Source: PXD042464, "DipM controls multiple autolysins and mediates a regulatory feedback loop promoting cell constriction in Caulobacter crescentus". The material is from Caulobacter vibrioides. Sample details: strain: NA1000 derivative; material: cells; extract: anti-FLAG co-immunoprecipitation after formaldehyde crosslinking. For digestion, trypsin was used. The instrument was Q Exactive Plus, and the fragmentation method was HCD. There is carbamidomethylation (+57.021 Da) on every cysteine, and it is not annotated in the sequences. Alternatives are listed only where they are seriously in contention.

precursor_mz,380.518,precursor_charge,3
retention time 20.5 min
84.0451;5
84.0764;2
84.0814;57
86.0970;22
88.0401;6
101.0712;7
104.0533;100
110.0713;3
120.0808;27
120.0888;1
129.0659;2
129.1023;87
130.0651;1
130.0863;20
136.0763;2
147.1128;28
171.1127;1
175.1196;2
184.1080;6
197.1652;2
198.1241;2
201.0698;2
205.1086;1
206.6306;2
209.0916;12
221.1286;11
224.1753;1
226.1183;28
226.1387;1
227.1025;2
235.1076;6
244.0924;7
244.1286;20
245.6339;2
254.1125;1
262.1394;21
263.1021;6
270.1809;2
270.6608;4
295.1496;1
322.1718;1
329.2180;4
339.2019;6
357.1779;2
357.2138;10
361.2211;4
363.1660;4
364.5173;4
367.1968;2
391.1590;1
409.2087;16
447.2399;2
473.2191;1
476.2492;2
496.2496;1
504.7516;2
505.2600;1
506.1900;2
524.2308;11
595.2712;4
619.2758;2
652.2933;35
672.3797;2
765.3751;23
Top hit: MDKIGADFDK
Reliability: 99%
Mods: none
Elemental formula: C49H78N12O17S
Calculated mass: 1138.5329 Da
Cleavages seen: 9 of 9
Protein match: Elongation factor G (fusA, B8H414)
Location: 137-146
Peak annotations:
  104.0533 imm M
  129.1023 y1-H2O
  84.0814 imm K-NH3
  652.2933 y6
  147.1128 y1
  120.0808 imm F
  765.3751 y7
  86.0970 imm L/I
  262.1394 y2
  244.1286 y2-H2O
  130.0863 y1-NH3
  409.2087 y3
  524.2308 y4
  357.2138 int. DKI
  101.0712 int. GA-CO
  244.0924 int. GAD
  235.1076 int. DF-CO
  263.1021 int. DF
  88.0401 imm D
  595.2712 y5
  447.2399 y8++
  357.1779 int. IGAD
  129.0659 int. GA
  504.7516 y9++
  171.1127 int. IG
  391.1590 int. GADF
  205.1086 y3++